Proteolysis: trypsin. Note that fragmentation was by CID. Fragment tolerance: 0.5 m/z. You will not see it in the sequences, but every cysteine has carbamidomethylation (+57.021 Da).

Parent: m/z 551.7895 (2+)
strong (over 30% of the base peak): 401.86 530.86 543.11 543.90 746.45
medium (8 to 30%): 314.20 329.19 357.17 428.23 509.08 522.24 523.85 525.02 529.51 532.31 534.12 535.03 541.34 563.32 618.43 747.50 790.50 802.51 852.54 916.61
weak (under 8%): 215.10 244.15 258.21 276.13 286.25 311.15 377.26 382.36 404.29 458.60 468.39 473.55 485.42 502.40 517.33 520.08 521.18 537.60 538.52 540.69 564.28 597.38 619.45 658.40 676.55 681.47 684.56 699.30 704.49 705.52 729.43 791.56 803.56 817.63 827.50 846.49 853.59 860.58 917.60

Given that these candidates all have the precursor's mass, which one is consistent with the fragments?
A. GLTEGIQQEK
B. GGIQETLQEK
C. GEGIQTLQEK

C
The counts of b and y ions that match are 6 for A, 8 for B and 12 for C.

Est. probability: 99%
Fragment assignments:
* 244.15 = b3+
* 258.21 = y2-H2O+
* 276.13 = y2+
* 329.19 = a4+
* 357.17 = b4+
* 404.29 = y3+
* 468.39 = b5-NH3+
* 485.42 = b5+
* 517.33 = y4+
* 543.11 = p-H2O++
* 618.43 = y5+
* 619.45 = y5+ 13C
* 681.47 = b7-H2O+
* 699.30 = b7+
* 729.43 = y6-NH3+
* 746.45 = y6+
* 747.50 = y6+ 13C
* 827.50 = b8+
* 916.61 = y8+
* 917.60 = y8+ 13C